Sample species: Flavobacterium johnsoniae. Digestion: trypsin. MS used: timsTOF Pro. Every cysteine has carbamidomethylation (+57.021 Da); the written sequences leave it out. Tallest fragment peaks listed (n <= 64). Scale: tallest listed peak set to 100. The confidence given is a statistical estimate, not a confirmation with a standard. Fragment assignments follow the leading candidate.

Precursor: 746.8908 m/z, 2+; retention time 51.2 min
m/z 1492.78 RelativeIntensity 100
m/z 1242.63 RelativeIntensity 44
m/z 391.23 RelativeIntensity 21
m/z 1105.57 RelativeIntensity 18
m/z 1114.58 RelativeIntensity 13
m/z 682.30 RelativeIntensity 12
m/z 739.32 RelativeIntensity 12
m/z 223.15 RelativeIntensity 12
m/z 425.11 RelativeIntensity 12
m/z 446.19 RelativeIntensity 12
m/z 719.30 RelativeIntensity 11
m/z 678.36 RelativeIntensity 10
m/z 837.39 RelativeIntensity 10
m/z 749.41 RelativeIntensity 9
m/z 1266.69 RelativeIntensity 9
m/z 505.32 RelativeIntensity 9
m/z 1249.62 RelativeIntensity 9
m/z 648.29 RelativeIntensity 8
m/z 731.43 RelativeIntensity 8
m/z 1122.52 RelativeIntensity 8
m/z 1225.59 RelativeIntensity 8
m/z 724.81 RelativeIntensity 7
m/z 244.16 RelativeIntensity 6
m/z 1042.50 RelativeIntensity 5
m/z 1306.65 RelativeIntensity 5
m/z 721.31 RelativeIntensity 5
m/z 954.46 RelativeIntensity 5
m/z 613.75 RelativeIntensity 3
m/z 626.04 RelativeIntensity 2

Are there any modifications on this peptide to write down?
Nope.

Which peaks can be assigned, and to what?
244.16: y2, 391.23: y3, 1105.57: y9, 1242.63: y10, 678.36: y11 2+, 648.29: b5, 1249.62: b10, 1225.59: y10-NH3, 223.15: a2

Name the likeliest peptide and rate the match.
HIHMENNILFPK (secure)